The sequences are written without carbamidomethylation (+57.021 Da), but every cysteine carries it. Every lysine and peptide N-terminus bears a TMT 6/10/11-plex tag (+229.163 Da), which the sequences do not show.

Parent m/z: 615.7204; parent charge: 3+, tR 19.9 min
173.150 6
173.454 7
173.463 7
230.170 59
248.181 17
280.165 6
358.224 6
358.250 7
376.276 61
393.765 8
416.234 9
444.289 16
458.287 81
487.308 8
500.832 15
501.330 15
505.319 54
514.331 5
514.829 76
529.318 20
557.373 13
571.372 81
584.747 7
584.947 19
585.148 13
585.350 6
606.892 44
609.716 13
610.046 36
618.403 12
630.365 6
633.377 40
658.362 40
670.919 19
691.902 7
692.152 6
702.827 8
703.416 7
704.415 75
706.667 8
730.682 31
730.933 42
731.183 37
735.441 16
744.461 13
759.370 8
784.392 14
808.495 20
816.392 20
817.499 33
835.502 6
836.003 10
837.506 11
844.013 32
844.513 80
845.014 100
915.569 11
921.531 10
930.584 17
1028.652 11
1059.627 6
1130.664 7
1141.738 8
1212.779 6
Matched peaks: 376.276 -> y(1) +K, 505.319 -> y(2) +E, 633.377 -> y(3) +Q, 704.415 -> y(4) +A, 817.499 -> y(5) +L, 930.584 -> y(6) +L, 1059.627 -> y(7) +E, 1130.664 -> y(8) +A, 744.461 -> y(9)++ +K, 358.250 -> b(2)++ +QK, 393.765 -> b(3)++ +A, 915.569 -> b(4) +E, 458.287 -> b(4)++, 1028.652 -> b(5) +L, 514.829 -> b(5)++, 1141.738 -> b(6) +L, 571.372 -> b(6)++, 1212.779 -> b(7) +A, 606.892 -> b(7)++, 670.919 -> b(8)++ +Q, 735.441 -> b(9)++ +E, 487.308 -> y(2)-H2O, 609.716 -> precursor-H2O+++, 610.046 -> precursor-NH3+++, 230.170 -> tag ion
Peptide call: QKAELLAQEK, 0.99
Modifications: only the fixed ones
Molecular formula: C74[13C]12H148N17[15N]3O23
Calculated mass: 1844.1340 Da
Error: +2.9 ppm
Explained intensity: 53%
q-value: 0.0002
Protein match: Cilia- and flagella-associated protein 45 (CFAP45, Q9UL16)
Residues: 325-334
Protein's organism: Homo sapiens
Measured neutral mass: 1844.139 Da
Order not fixed by the main ion series: none

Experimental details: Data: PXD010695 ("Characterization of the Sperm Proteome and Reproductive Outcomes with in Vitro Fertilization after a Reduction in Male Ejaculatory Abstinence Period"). Organism(s): Homo sapiens. Experimental condition: material: sperm from semen; clinical group: normal. Enzyme used for proteolysis: trypsin. These are HCD spectra acquired on Orbitrap Fusion.